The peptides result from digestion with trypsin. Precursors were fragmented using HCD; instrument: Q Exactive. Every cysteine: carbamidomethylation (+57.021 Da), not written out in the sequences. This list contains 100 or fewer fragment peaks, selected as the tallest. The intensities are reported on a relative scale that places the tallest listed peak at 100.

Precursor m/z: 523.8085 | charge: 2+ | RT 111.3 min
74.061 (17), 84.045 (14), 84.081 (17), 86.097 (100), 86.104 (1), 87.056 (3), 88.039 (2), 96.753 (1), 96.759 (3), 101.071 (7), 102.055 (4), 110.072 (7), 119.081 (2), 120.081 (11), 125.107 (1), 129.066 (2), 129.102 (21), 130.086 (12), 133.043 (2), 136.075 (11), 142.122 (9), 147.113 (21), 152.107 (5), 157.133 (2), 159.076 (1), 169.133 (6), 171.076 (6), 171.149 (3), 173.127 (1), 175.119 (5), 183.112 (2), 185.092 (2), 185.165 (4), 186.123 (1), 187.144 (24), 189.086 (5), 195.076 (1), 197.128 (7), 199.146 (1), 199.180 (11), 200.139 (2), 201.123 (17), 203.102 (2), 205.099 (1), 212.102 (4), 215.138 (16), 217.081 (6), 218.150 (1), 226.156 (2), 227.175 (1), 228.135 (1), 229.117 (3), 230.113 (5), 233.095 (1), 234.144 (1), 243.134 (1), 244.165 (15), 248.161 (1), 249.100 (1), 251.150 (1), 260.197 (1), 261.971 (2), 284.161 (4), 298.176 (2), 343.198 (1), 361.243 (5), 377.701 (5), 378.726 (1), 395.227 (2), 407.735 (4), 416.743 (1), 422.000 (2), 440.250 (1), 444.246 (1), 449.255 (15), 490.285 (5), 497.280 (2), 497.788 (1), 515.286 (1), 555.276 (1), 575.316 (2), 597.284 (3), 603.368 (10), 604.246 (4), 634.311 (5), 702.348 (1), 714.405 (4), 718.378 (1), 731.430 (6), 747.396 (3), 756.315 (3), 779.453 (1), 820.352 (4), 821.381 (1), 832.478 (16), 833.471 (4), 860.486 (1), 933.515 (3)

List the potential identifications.
LTTQLETIK
Estimated probability: 99%
Competing matches: n/a

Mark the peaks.
m/z 74.061: T immonium
m/z 84.045: E-H2O immonium
m/z 84.081: K-NH3 immonium
m/z 86.097: L/I immonium
m/z 101.071: Q immonium
m/z 102.055: E immonium
m/z 129.102: y1-H2O
m/z 130.086: y1-NH3
m/z 147.113: y1
m/z 185.092: int(TT-H2O)
m/z 187.144: a2
m/z 197.128: b2-H2O
m/z 203.102: int(TT)
m/z 212.102: int(TQ-H2O)
m/z 215.138: b2
m/z 230.113: int(TQ)
m/z 243.134: int(LE)
m/z 260.197: y2
m/z 298.176: b3-H2O
m/z 343.198: int(TQL)
m/z 361.243: y3
m/z 407.735: y7-H2O++
m/z 416.743: y7++
m/z 444.246: b4
m/z 490.285: y4
m/z 603.368: y5
m/z 714.405: y6-NH3
m/z 731.430: y6
m/z 832.478: y7
m/z 933.515: y8

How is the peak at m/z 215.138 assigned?
The peak at m/z 215.138 comes from b2, that is, the first 2 residues (LT), charge 1+.

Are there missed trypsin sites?
None present.

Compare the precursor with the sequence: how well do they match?
We calculate m/z 523.8082, so the error is +0.5 ppm.